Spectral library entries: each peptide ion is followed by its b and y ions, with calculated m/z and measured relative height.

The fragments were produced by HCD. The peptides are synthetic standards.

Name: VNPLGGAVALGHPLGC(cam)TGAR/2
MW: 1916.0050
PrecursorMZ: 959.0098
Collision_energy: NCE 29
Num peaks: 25
175.119 8 y1
214.119 13 b2
311.171 8 b3
424.255 3 b4
609.336 10 b7
621.277 8 y6
654.846 3 y13^2
690.364 2 y14^2
708.404 7 b8
718.875 7 y15^2
747.386 13 y16^2
779.441 9 b9
831.414 44 y8
852.454 100 y18^2
892.525 3 b10
909.476 11 y19^2
968.473 16 y9
1025.495 38 y10
1086.605 12 b12
1138.579 20 y11
1209.616 27 y12
1308.684 17 y13
1379.721 3 y14
1436.743 7 y15
1493.764 23 y16

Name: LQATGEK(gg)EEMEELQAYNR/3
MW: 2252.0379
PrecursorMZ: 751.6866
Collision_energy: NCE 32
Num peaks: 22
175.119 15 y1
242.150 83 b2
289.162 21 y2
313.187 23 b3
414.235 3 b4
452.225 43 y3
523.262 87 y4
600.299 4 b6
616.285 3 b10^2
651.321 100 y5
764.405 62 y6
827.380 9 y12^2
893.448 54 y7
920.413 3 y14^2
970.936 5 y15^2
1006.455 10 y16^2
1022.490 50 y8
1100.522 3 b9
1153.531 39 y9
1282.573 35 y10
1411.616 31 y11
1653.754 3 y12

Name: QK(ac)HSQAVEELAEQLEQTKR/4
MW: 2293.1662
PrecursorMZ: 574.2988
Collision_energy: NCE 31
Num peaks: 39
175.119 23 y1
262.135 6 b4^2
299.171 2 b2
303.214 9 y2
326.164 44 b5^2
361.683 58 b6^2
387.727 8 y6^2
404.262 18 y3
405.895 4 y10^3
411.217 9 b7^2
436.230 13 b3
451.756 13 y7^2
475.738 15 b8^2
516.278 29 y8^2
523.262 14 b4
532.320 36 y4
540.259 30 b9^2
551.796 100 y9^2
588.292 5 b15^3
596.801 10 b10^2
608.338 68 y10^2
632.320 7 b11^2
651.321 13 b5
661.363 68 y5
672.859 60 y11^2
696.841 1 b12^2
722.358 50 b6
737.381 95 y12^2
774.447 59 y6
786.915 23 y13^2
821.426 16 b7
822.434 19 y14^2
902.505 38 y7
950.469 6 b8
996.487 2 b17^2
1031.548 37 y8
1079.512 7 b9
1102.585 30 y9
1215.669 6 y10

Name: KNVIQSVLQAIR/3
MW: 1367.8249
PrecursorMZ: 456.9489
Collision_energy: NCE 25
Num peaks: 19
175.119 5 y1
244.153 3 y4^2
288.203 6 y2
292.182 10 b5^2
300.695 16 y5^2
335.698 6 b6^2
342.214 5 b3
359.240 28 y3
385.232 3 b7^2
441.774 2 b8^2
455.298 15 b4
487.299 70 y4
583.356 15 b5
600.383 100 y5
670.388 35 b6
699.451 6 y6
769.457 33 b7
786.483 15 y7
882.541 5 b8

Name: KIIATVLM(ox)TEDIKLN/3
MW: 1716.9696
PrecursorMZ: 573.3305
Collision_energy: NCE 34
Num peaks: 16
133.061 48 y1
242.186 29 b2
246.145 17 y2
355.270 19 b3
370.257 9 b7^2
374.240 50 y3
426.307 10 b4
487.324 28 y4
527.355 28 b5
602.351 38 y5
626.424 100 b6
731.393 22 y6
739.508 57 b7
832.441 38 y7
886.543 9 b8
979.477 3 y8

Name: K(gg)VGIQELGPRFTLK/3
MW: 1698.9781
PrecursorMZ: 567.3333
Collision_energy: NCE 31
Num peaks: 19
147.113 12 y1
260.197 3 y2
342.214 8 b2
399.235 1 b3
409.748 2 y7^2
466.290 6 y8^2
512.319 1 b4
594.840 8 y10^2
651.382 5 y11^2
679.893 100 y12^2
720.902 5 b12^2
729.427 22 y13^2
761.467 4 y6
769.420 3 b6
777.444 3 b13^2
818.488 10 y7
931.572 4 y8
1060.615 4 y9
1188.674 1 y10

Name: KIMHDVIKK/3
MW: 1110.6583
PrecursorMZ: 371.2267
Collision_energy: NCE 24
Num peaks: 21
147.113 28 y1
242.186 11 b2
244.184 6 y4^2
255.646 17 b4^2
275.208 8 y2
301.697 8 y5^2
313.160 22 b5^2
362.694 14 b6^2
370.227 17 y6^2
373.227 6 b3
388.292 22 y3
435.747 42 y7^2
483.284 19 b8^2
487.360 19 y4
492.289 100 y8^2
510.286 6 b4
602.387 31 y5
625.313 8 b5
724.381 8 b6
739.446 14 y6
837.465 14 b7

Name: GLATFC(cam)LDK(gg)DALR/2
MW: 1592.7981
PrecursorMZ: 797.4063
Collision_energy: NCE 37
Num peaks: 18
171.113 66 b2
175.119 32 y1
242.150 30 b3
288.203 8 y2
343.198 10 b4
359.240 59 y3
474.267 21 y4
490.266 3 b5
552.777 7 y8^2
626.311 4 y9^2
716.405 65 y5
831.432 63 y6
944.516 65 y7
1104.547 100 y8
1235.573 4 b10
1251.615 55 y9
1352.663 22 y10
1423.700 8 y11

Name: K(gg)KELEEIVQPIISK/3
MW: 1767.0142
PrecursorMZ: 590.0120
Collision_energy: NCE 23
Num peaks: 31
147.113 3 y1
234.145 12 y2
279.186 3 y5^2
343.216 4 y6^2
347.229 8 y3
371.240 2 b2
371.708 7 b5^2
392.750 23 y7^2
436.230 40 b6^2
449.292 9 y8^2
460.313 2 y4
492.772 95 b7^2
513.813 4 y9^2
542.306 53 b8^2
557.366 100 y5
578.335 3 y10^2
606.335 45 b9^2
613.367 6 b4
654.862 2 b10^2
685.424 67 y6
711.404 6 b11^2
742.409 14 b5
767.946 7 b12^2
784.493 81 y7
811.462 2 b13^2
871.452 55 b6
897.577 13 y8
984.536 47 b7
1026.619 8 y9
1083.604 17 b8
1211.663 3 b9

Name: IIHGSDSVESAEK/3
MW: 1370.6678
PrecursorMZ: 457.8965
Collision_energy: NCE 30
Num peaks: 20
147.113 29 y1
217.616 2 y4^2
227.175 12 b2
276.155 15 y2
312.161 4 b6^2
331.671 2 y6^2
347.193 12 y3
355.677 7 b7^2
364.234 15 b3
405.211 1 b8^2
421.256 4 b4
434.225 48 y4
508.288 5 b5
563.267 100 y5
573.257 3 y11^2
623.315 17 b6
662.336 10 y6
710.347 59 b7
749.368 2 y7
809.415 6 b8

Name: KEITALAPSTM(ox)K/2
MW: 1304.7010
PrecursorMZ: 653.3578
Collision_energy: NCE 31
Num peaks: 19
147.113 15 y1
258.145 18 b2
294.148 15 y2
371.229 41 b3
395.196 9 y3
472.277 15 b4
482.228 6 y4
543.314 21 b5
579.281 100 y5
650.318 56 y6
656.398 32 b6
727.435 41 b7
763.402 38 y7
834.439 29 y8
935.487 53 y9
1012.567 6 b10
1048.571 38 y10
1159.603 6 b11
1177.613 24 y11

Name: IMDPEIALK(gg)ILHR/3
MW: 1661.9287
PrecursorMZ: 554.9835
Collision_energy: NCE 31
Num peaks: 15
175.119 17 y1
245.132 14 b2
312.178 14 y2
360.159 9 b3
425.262 9 y3
538.346 10 y4
539.348 8 y8^2
603.870 6 y9^2
652.396 100 y10^2
709.909 65 y11^2
775.430 40 y12^2
780.484 12 y5
893.568 15 y6
964.605 27 y7
1077.689 8 y8

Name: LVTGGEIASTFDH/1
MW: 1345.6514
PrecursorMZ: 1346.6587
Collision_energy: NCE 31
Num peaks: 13
156.077 76 y1
271.104 63 y2
418.172 39 y3
519.220 52 y4
557.293 71 b6
606.252 100 y5
670.377 35 b7
677.289 83 y6
741.414 25 b8
790.373 44 y7
976.437 27 y9
1033.458 32 y10
1134.506 36 y11

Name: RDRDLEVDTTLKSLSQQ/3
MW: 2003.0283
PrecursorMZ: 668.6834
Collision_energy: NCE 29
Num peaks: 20
147.076 68 y1
272.135 59 b2
275.135 16 y2
362.167 14 y3
393.199 19 b6^2
500.246 100 b8^2
543.263 5 b4
550.770 5 b9^2
562.283 11 y5
601.294 22 b10^2
657.836 89 b11^2
690.378 5 y6
721.884 59 b12^2
765.400 16 b13^2
821.942 35 b14^2
865.458 41 b15^2
929.487 51 b16^2
999.485 11 b8
1005.557 22 y9
1461.780 8 y13